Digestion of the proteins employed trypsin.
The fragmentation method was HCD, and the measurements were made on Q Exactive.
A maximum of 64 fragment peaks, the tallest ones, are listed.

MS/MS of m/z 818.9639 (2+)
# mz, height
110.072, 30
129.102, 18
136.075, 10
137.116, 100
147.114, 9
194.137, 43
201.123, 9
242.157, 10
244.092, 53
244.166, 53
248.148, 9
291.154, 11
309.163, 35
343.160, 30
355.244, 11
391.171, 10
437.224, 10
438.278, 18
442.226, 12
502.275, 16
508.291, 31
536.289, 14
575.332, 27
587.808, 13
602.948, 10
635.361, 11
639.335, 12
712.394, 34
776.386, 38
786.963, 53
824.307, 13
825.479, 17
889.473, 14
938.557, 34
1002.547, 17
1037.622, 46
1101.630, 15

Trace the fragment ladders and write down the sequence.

For the precursor at m/z 818.9639 in charge state 2+, the neutral mass is 1635.913 Da.

Take water plus a proton (19.018) as the start and read the y series from the C-terminus:
y(n) 242.157: +223.139 = an unresolved gap
y(n) 355.244: +113.087 = L/I
y(n) 502.275: +147.031 = M(+15.99)
y(n) 639.335: +137.060 = H
y(n) 776.386: +137.051 = H
y(n) 889.473: +113.087 = L/I
y(n) 1002.547: +113.074 = L/I
y(n) 1101.630: +99.083 = V
From the last y ion up to MH+: 535.29 = an unresolved gap

b series, read from the N-terminus, beginning at a proton (1.007):
b(n) 194.137: +193.130 = an unresolved gap
b(n) 309.163: +115.026 = D
b(n) 437.224: +128.061 = Q
b(n) 536.289: +99.065 = V
b(n) 635.361: +99.072 = V

Reading, N- to C-terminus: [193.130 Da]DQVVLLHHM(ox)L[223.139 Da] (unresolved stretches are given as masses). Each L may be isoleucine.

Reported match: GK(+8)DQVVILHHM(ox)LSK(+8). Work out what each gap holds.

The gap of 193.130 is GK(+8), calculated 193.131.
The gap of 223.139 is SK(+8), calculated 223.141.
Peptide mass: 1635.910 Da (calculated).

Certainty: 99%
Marked peaks:
* 110.07 = H immonium
* 137.12 = y1-H2O
* 194.14 = b2
* 242.16 = y2
* 291.15 = b3-H2O
* 309.16 = b3
* 343.16 = int. DQV
* 355.24 = y3
* 437.22 = b4
* 438.28 = y4-CH4SO
* 442.23 = int. DQVV
* 502.28 = y4
* 508.29 = a5
* 536.29 = b5
* 575.33 = y5-CH4SO
* 635.36 = b6
* 639.34 = y5
* 712.39 = y6-CH4SO
* 776.39 = y6
* 786.96 = prec-CH4SO^2
* 825.48 = y7-CH4SO
* 889.47 = y7
* 938.56 = y8-CH4SO
* 1002.55 = y8
* 1101.63 = y9